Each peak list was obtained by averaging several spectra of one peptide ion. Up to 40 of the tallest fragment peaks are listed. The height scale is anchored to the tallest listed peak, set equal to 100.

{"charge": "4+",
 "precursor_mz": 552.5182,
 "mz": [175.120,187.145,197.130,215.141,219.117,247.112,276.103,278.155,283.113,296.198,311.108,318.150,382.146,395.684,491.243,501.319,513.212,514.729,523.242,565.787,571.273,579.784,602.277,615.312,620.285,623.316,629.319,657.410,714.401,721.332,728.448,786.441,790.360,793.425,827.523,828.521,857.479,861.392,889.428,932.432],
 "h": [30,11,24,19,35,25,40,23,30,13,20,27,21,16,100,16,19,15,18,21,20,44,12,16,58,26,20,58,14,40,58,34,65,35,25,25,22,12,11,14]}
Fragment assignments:
- y1 +R, 175.12
- y4 +GQM, 491.24
- y5 +E, 620.29
- y6 +T, 721.33
- b10++, 523.24
- b11++ +L, 579.78
- b12++ +V, 629.32
- y5-H2O, 602.28
- y8-H2O, 861.39
- y9-H2O, 932.43
- b10-NH3++, 514.73
- b11-NH3++, 571.27
Proposed peptide: TGHTDKAGYNLVASATEGQMR
Confidence in the match: 90%
Mods: none
Monoisotopic mass: 2206.0437 Da
Cleavages seen: 7 of 20
From protein: D-alanyl-D-alanine carboxypeptidase DacA (dacA, P0AEB2)
Protein positions: 243-263
Species: Escherichia coli
Order taken from the database: T1-N10, A13-A15, G18-M20

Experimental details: The sample was prepared from Escherichia coli. Precursor fragmentation: HCD.